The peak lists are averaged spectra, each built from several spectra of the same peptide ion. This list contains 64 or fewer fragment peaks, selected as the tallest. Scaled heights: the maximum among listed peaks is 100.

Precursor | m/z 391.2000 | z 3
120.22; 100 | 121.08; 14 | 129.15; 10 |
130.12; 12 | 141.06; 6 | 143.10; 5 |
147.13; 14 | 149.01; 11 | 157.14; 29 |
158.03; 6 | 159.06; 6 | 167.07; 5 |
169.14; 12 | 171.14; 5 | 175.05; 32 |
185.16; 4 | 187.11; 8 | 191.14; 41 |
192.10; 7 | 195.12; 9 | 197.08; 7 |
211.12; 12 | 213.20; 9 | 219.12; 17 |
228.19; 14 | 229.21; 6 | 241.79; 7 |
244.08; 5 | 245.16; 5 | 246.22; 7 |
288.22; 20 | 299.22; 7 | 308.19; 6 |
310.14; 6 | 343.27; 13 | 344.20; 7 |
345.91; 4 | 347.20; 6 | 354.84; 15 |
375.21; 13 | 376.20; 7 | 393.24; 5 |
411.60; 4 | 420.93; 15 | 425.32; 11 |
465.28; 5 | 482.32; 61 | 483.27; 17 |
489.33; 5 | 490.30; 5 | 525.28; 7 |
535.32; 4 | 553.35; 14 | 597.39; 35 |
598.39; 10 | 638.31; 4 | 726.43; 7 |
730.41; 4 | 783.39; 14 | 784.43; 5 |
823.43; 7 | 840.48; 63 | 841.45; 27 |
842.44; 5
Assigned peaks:
mz,ion
175.05,y1+ +R
288.22,y2+ +L
425.32,y3+ +H
213.20,y3++
482.32,y4+ +G
597.39,y5+ +D
299.22,y5++
726.43,y6+ +E
783.39,y7+ +G
840.48,y8+ +G
420.93,y8++
219.12,b2+ +FA
195.12,b4++ +IG
157.14,y1-H2O+
465.28,y4-NH3+
354.84,y6-H2O++
823.43,y8-NH3+
191.14,a2+
120.22,imm. F
483.27,y4+ M+1
598.39,y5+ M+1
784.43,y7+ M+1
841.45,y8+ M+1
Likeliest peptide: FAIGGEDGHLR - 0.99
Calculated monoisotopic mass: 1170.5782 Da
Order not shown by the fragments: F1-A2

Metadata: Sample source (organism): Zea mays. The technique used to fragment the peptides was HCD. Expect fragment mass errors of up to 0.5 m/z.